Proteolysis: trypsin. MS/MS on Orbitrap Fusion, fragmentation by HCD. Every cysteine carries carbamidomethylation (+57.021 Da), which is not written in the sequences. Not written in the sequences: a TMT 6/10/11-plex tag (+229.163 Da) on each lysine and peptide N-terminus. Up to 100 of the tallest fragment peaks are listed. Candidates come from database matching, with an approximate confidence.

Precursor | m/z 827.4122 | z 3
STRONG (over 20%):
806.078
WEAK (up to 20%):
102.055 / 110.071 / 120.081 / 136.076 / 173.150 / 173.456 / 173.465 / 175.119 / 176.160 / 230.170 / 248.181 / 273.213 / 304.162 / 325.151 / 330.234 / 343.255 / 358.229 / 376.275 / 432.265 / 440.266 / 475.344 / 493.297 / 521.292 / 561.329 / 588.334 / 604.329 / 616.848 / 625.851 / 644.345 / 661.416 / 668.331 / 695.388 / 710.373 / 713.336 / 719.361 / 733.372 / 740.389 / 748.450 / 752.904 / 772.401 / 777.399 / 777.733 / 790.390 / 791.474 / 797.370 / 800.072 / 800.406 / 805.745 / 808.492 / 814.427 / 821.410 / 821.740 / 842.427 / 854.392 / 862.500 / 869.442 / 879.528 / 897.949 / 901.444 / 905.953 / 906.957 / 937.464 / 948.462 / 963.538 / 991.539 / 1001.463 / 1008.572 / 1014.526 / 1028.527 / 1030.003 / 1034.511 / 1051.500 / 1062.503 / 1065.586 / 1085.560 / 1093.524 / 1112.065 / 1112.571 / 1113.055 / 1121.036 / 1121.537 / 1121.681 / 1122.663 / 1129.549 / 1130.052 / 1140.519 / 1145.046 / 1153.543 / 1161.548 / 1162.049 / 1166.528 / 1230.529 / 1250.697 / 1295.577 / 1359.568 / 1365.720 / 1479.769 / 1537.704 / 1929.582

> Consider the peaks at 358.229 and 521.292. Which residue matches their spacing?
The peaks are 163.063 apart, matching tyrosine (Y) with residue mass 163.063.

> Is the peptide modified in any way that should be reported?
Yes. To be listed: oxidation on M3.

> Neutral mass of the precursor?
Using (m/z − 1.00728) × 3, the mass is 2479.215 Da.

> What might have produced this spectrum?
QYM[+15.9949]EGFNDELEAFKER - 99%

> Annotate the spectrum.
102.06 = immonium E, 120.08 = immonium F, 136.08 = immonium Y, 175.12 = y1+, 230.17 = tag ion, 304.16 = y2+, 330.23 = a1+, 358.23 = b1+, 440.27 = y5++, 493.30 = a2+, 521.29 = b2+, 561.33 = y7++, 604.33 = b3-CH4SO+, 616.85 = y8-H2O++, 625.85 = y8++, 661.42 = y3+, 668.33 = b3+, 733.37 = b4-CH4SO+, 740.39 = y10++, 790.39 = b5-CH4SO+, 797.37 = b4+, 806.08 = prec-CH4SO+++, 808.49 = y4+, 821.41 = prec-H2O+++, 821.74 = prec-NH3+++, 842.43 = y12++, 854.39 = b5+, 862.50 = y5-NH3+, 879.53 = y5+, 897.95 = y13-H2O++, 906.96 = y13++, 937.46 = b6-CH4SO+, 991.54 = y6-NH3+, 1001.46 = b6+, 1008.57 = y6+, 1051.50 = b7-CH4SO+, 1145.05 = b15-NH3++, 1153.54 = b15++, 1166.53 = b8-CH4SO+, 1230.53 = b8+, 1250.70 = y8+, 1295.58 = b9-CH4SO+, 1359.57 = b9+, 1365.72 = y9+, 1479.77 = y10+, 1537.70 = b11-CH4SO+

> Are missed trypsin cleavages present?
missed=1; after K14.

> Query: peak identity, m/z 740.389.
The ion at m/z 740.389 is y10++, corresponding to the last 10 residues (NDELEAFKER), charge 2+.